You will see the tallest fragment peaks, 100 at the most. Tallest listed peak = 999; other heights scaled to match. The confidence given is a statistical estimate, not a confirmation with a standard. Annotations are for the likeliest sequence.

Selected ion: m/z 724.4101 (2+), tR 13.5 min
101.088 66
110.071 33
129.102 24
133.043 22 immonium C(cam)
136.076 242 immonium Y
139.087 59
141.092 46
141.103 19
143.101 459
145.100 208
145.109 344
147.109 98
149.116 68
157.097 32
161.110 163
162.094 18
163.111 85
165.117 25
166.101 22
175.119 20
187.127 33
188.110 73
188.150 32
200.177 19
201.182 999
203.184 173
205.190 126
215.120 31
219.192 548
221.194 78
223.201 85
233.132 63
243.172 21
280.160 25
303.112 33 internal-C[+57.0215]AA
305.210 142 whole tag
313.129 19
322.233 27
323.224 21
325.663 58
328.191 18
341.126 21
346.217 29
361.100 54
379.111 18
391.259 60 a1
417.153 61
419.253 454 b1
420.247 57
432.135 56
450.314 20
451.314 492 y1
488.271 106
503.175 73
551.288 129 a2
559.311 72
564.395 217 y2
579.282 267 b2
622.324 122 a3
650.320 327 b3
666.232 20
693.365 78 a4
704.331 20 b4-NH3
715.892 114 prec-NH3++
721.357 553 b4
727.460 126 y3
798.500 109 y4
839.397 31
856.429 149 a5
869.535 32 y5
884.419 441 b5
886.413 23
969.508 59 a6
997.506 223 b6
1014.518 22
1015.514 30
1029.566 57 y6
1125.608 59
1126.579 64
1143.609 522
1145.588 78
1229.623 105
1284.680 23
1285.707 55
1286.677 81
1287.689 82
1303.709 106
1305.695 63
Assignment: [+304.2054]-NC[+57.0215]AAYLK[+304.2054] - firm
Formula: C50[13C]14H106N16[15N]2O17S | Mass error: -4.0 ppm | Matched intensity: 42% | Bond coverage: 6 of 6 | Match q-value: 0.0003

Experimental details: Enzymatic digestion was performed using trypsin. Data were collected on Q Exactive.